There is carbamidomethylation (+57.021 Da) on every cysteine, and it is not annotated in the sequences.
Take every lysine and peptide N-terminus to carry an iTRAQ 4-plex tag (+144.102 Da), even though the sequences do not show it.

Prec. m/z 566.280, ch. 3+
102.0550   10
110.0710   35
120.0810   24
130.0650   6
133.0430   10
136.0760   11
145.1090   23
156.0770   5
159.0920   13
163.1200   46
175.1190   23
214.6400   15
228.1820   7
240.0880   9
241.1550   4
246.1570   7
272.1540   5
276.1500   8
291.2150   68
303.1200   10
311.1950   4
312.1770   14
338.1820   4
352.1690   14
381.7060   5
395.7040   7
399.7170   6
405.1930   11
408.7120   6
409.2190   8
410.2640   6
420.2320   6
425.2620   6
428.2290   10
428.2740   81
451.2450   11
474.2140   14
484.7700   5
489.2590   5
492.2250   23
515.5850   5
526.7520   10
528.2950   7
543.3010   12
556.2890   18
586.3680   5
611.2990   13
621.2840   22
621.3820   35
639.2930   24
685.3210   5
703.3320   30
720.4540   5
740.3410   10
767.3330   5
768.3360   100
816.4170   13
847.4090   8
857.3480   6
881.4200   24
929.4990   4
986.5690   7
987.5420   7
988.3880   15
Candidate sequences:
- MESFELLCDHK	0.99
PTMs: only the fixed ones | Molecular formula: C68[13C]6H117N17[15N]2O22S2 | Calculated monoisotopic mass: 1695.8204 Da | Explained intensity: 62% | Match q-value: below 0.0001 | From protein: Regulator of microtubule dynamics protein 2 (Rmdn2, Q8BSE0) | Observed mass: 1695.818 Da | Order not shown by the fragments: none
Marked peaks: Imm-E at 102.0550; Imm-H at 110.0710; Imm-F at 120.0810; Imm-C(cam) at 133.0430; whole tag at 145.1090; y2^2 at 214.6400; y3^2 at 272.1540; b1 at 276.1500; y1 at 291.2150; y4^2 at 352.1690; b2 at 405.1930; y5^2 at 408.7120; y2-H2O at 410.2640; y2 at 428.2740; b3-H2O at 474.2140; b3 at 492.2250; y3 at 543.3010; a4 at 611.2990; b4-H2O at 621.2840; b4 at 639.2930; y4-H2O at 685.3210; y4 at 703.3320; a5 at 740.3410; b5 at 768.3360; y5 at 816.4170; b6 at 881.4200; y6 at 929.4990

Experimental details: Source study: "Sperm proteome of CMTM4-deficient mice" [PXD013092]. Sample from Mus musculus. Experimental condition: material: sperm; itraq mix: Cmtm4 knockout and wild type. Digest: trypsin. The mass spectrometer was Q Exactive.